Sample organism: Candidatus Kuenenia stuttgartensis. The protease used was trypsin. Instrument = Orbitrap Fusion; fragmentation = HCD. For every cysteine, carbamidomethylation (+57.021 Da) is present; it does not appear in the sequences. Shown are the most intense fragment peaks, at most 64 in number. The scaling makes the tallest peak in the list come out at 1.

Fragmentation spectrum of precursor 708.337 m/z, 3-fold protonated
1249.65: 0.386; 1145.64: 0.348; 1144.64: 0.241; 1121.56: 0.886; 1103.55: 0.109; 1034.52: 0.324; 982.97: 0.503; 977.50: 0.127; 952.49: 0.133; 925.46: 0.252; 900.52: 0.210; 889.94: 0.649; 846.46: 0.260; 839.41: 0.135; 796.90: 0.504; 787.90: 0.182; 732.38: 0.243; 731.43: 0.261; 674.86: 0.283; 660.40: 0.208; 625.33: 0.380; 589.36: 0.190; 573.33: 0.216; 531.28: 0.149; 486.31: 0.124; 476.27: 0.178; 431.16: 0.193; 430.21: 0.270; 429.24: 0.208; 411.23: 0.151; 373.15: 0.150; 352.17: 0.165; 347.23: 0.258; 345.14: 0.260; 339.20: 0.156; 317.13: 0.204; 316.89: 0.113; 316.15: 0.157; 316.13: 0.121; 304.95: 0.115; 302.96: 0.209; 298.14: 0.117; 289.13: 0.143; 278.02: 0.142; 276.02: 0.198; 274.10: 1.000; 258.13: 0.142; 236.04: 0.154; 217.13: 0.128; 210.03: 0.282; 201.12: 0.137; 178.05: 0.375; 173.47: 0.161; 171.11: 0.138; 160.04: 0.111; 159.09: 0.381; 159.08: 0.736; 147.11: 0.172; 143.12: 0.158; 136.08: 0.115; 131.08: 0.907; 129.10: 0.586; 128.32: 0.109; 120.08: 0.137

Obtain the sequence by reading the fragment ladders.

The uncharged mass of the precursor at m/z 708.337 (3+) is 2121.989 Da.

y ladder from the C-terminus, baseline water + proton = 19.018:
y1 147.11: +128.09 = K
y3 347.23: +200.12 = a gap consistent with L/I + S, or T + V
y4 476.27: +129.04 = E
y5 589.36: +113.09 = L/I
y6 660.40: +71.04 = A
y7 731.43: +71.03 = A
y8 846.46: +115.03 = D
y9 977.50: +131.04 = M
y10 1034.52: +57.02 = G
y11 1121.56: +87.04 = S
y12 1249.65: +128.09 = K
Step from the last y ion to MH+: 873.35 = an unassigned stretch

b-ion ladder, read starting at the N-terminus, from a single proton (1.007):
b2 159.08: +158.07 = a gap consistent with A + S, or G + T
b3 274.10: +115.02 = D
b4 345.14: +71.04 = A

Between the cleavages of b 345.14 and y 1249.65, by the precursor mass: 529.21 = an unassigned stretch

Result: (158.07 Da)DA(529.21 Da)KSGMDAALE(200.12 Da)K, incomplete where a mass is shown. Read L as L or I.

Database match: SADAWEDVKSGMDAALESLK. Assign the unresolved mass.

SA accounts for the 158.07 gap (calc. 158.069).
WEDV accounts for the 529.21 gap (calc. 529.217).
SL accounts for the 200.12 gap (calc. 200.116).
The whole peptide comes to 2121.989 Da, against 2121.989 measured.

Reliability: almost certain, 99%
Assignments: 129.10 -> y1-H2O, 131.08 -> a2, 147.11 -> y1, 159.08 -> b2, 159.09 -> Imm-W, 201.12 -> SL internal, 258.13 -> AW internal, 274.10 -> b3, 316.13 -> WE internal, 345.14 -> b4, 347.23 -> y3, 373.15 -> DAW internal, 431.16 -> WED internal, 476.27 -> y4, 589.36 -> y5, 625.33 -> y12²⁺, 660.40 -> y6, 674.86 -> y13²⁺, 731.43 -> y7, 732.38 -> y14²⁺, 787.90 -> y15-H2O²⁺, 796.90 -> y15²⁺, 846.46 -> y8, 889.94 -> y16²⁺, 925.46 -> y17²⁺, 977.50 -> y9, 982.97 -> y18²⁺, 1034.52 -> y10, 1103.55 -> y11-H2O, 1121.56 -> y11, 1249.65 -> y12